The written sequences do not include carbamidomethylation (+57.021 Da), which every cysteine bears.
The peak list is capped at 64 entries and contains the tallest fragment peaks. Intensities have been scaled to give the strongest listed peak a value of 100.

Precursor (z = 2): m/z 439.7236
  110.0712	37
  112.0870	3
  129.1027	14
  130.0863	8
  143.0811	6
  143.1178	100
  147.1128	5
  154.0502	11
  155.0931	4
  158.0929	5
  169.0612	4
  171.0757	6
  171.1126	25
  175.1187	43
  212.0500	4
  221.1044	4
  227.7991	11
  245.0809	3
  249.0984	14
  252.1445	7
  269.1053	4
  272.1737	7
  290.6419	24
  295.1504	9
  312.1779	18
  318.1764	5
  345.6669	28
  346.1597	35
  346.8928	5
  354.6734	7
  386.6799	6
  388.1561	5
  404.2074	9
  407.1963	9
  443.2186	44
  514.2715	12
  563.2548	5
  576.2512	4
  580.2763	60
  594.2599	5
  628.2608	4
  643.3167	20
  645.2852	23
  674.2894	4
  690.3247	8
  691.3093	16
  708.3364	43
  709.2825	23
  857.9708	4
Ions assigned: 175.1187 y1 | 312.1779 y2 | 443.2186 y3 | 580.2763 y4 | 290.6419 y4++ | 708.3364 y5 | 354.6734 y5++ | 404.2074 y6++ | 171.1126 b2 | 158.0929 y1-NH3 | 295.1504 y2-NH3 | 563.2548 y4-NH3 | 691.3093 y5-NH3 | 346.1597 y5-NH3++ | 143.1178 a2 | 269.1053 internal-HM | 110.0712 H immonium | 112.0870 R-NH3 immonium
Best candidate: AVQHMHR
Probability correct: 99%
Explained intensity: 64%; Bond coverage: 6 of 6; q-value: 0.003; Taxon: Mus musculus; Order not shown by the fragments: none

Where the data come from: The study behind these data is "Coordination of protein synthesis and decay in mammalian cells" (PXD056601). Sample species: Mus musculus. Enzyme used for proteolysis: trypsin. MS instrument: Orbitrap Exploris 480 | fragmentation: HCD.